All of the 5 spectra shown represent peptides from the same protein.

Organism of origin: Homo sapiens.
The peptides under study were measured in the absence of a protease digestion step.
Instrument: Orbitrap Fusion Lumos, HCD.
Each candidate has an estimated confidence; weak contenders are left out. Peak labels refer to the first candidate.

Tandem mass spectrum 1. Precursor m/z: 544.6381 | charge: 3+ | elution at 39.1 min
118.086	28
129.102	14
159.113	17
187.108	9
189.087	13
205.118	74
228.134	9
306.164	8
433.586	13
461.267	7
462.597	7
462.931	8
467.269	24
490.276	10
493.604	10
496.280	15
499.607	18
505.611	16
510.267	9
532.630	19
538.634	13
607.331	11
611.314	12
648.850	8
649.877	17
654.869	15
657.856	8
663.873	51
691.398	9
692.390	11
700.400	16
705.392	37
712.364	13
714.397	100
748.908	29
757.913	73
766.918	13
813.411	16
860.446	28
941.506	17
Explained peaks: 118.086 is y1 +V, 205.118 is y2 +S, 306.164 is y3 +T, 691.398 is y7, 510.267 is b4, 611.314 is b5 +T, 712.364 is b6 +T, 813.411 is b7 +T, 941.506 is b8 +K, 607.331 is b11 2+ +KGS, 663.873 is b12 2+ +I, 714.397 is b13 2+ +T, 757.913 is b14 2+ +S, 187.108 is y2-H2O, 654.869 is b12-H2O 2+, 705.392 is b13-H2O 2+, 748.908 is b14-H2O 2+, 538.634 is parent-H2O 3+, 189.087 is int TS
Assignment: [Gln->pyro-Glu]-QERITTTKKGSITSV (0.99)

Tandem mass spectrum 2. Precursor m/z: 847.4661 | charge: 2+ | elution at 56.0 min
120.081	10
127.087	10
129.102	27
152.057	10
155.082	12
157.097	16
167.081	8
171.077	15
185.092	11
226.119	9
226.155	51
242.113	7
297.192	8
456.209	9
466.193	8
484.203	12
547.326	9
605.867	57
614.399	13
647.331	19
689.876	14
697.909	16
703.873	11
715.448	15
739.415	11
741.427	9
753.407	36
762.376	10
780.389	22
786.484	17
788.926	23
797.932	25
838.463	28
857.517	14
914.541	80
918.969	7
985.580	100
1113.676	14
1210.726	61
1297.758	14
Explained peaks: 614.399 is y6, 715.448 is y7 +T, 786.484 is y8 +A, 857.517 is y9 +A, 914.541 is y10 +G, 985.580 is y11 +A, 1113.676 is y12 +K, 1210.726 is y13 +P, 605.867 is y13 2+, 1297.758 is y14 +S, 697.909 is y15 2+ +P, 741.427 is y16 2+ +S, 484.203 is b5, 780.389 is b8 +PKA, 647.331 is b14 2+, 703.873 is b15 2+ +I, 753.407 is b16 2+ +V, 788.926 is b17 2+ +A, 466.193 is b5-H2O, 762.376 is b8-H2O, 185.092 is a2, 456.209 is a5, 838.463 is parent-H2O 2+, 226.155 is int PK, 297.192 is int PKA
Assignment: [Gln->pyro-Glu]-QTSPSPKAGAATGRIVAV (0.99)

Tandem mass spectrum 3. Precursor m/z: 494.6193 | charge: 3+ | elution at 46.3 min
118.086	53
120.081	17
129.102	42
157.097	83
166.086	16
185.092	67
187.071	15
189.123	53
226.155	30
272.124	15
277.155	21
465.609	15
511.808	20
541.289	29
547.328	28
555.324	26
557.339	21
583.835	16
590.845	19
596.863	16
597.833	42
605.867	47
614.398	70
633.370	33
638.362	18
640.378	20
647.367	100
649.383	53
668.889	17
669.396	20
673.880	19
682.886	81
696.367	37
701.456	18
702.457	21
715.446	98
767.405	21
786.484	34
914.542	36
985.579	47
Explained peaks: 118.086 is y1 +V, 189.123 is y2 +A, 614.398 is y6, 715.446 is y7 +T, 786.484 is y8 +A, 914.542 is y10 +GA, 985.579 is y11 +A, 557.339 is y12 2+ +K, 605.867 is y13 2+ +P, 649.383 is y14 2+ +S, 465.609 is y15 3+ +P, 185.092 is b2 +SP, 272.124 is b3 +S, 696.367 is b8, 767.405 is b9 +A, 541.289 is b12 2+ +TGR, 597.833 is b13 2+ +I, 647.367 is b14 2+ +V, 682.886 is b15 2+ +A, 596.863 is y13-H2O 2+, 640.378 is y14-H2O 2+, 638.362 is b14-H2O 2+, 673.880 is b15-H2O 2+, 157.097 is a2, 226.155 is int PK
Assignment: SPSPKAGAATGRIVAV (0.99)

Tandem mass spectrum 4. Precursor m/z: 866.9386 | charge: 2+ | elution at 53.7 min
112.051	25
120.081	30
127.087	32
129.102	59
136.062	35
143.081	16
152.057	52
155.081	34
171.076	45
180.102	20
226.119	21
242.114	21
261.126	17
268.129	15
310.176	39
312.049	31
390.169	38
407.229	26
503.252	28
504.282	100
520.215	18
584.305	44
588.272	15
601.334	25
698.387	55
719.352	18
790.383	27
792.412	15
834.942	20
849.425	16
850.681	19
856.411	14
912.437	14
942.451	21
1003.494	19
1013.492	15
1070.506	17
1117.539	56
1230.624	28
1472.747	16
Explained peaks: 520.215 is y5, 719.352 is y7 +KA, 790.383 is y8 +A, 1003.494 is y10 +NV, 1117.539 is y11 +N, 1230.624 is y12 +I, 1472.747 is y14 +EL, 261.126 is b2 +IM[Oxidation], 390.169 is b3 +E, 503.252 is b4 +L, 834.942 is parent-CH4SO 2+
Assignment: IM[Oxidation]ELINNVAKAHGGYS (0.99)

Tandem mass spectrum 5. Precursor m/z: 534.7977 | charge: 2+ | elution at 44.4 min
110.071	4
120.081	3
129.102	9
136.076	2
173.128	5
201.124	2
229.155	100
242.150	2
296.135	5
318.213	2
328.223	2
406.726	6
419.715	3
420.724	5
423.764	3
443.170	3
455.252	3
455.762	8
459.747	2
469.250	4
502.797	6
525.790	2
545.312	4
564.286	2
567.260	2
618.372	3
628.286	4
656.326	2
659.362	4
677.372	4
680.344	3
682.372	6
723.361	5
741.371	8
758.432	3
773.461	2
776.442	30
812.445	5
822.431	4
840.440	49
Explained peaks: 229.155 is y2 +PL, 328.223 is y3 +V, 773.461 is y7, 455.762 is y8 2+ +H, 296.135 is b3 +TGH, 443.170 is b4 +M[Oxidation], 628.286 is b6 +GK, 741.371 is b7 +L, 840.440 is b8 +V, 420.724 is b8 2+, 469.250 is b9 2+ +P, 423.764 is y8-CH4SO 2+, 564.286 is b6-CH4SO, 677.372 is b7-CH4SO, 723.361 is b7-H2O, 776.442 is b8-CH4SO, 822.431 is b8-H2O, 812.445 is a8, 502.797 is parent-CH4SO 2+, 525.790 is parent-H2O 2+, 110.071 is immonium H
Assignment: TGHM[Oxidation]GKLVPL (0.99)

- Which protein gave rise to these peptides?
  ATP synthase F(1) complex subunit beta, mitochondrial (ATP5F1B, P06576).

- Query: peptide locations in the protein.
  QTSPSPKAGAATGRIVAV (49-66), SPSPKAGAATGRIVAV (51-66), IMELINNVAKAHGGYS (216-231), QERITTTKKGSITSV (343-357), TGHMGKLVPL (475-484).

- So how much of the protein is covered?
  The peptides cover 59 of the 529 residues, i.e. 11%.